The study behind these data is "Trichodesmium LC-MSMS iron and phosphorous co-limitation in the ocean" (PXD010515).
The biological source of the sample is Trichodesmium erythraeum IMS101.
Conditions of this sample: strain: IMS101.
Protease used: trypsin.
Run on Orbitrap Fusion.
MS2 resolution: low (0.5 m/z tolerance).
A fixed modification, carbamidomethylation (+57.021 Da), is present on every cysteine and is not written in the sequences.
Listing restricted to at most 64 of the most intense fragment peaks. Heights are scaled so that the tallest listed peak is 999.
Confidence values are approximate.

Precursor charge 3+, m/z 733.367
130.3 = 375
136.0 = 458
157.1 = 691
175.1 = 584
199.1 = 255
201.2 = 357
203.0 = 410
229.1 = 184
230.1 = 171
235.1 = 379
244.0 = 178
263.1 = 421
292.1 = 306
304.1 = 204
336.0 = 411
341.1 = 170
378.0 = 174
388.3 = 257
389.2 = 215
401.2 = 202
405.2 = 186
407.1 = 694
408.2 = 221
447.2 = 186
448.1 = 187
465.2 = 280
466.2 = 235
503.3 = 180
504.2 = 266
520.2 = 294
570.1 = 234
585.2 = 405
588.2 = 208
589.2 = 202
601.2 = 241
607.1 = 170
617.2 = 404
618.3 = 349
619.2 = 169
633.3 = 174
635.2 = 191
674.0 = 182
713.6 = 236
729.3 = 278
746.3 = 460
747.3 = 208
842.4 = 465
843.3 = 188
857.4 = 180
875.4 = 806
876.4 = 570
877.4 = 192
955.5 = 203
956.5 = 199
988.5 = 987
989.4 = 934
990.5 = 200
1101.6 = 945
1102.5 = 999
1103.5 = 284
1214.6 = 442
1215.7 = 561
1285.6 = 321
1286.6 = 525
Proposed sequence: SDFDLDGYAILLEENDKLK 99%
Modified residues: none
Chemical formula: C98H152N22O35
Monoisotopic mass: 2197.0790 Da
Measured neutral mass: 2197.079 Da
Order taken from the database: S1-D2, F3-D4, L5-Y8, K17-K19
Assignments: 388.3 (y3+), 503.3 (y4+), 617.2 (y5+), 746.3 (y6+), 875.4 (y7+), 988.5 (y8+), 1101.6 (y9+), 1214.6 (y10+), 1285.6 (y11+), 203.0 (b2+), 465.2 (b4+), 729.3 (y6-NH3+), 857.4 (y7-H2O+), 447.2 (b4-H2O+), 175.1 (a2+), 136.0 (imm. Y), 747.3 (y6+ isotope), 876.4 (y7+ isotope)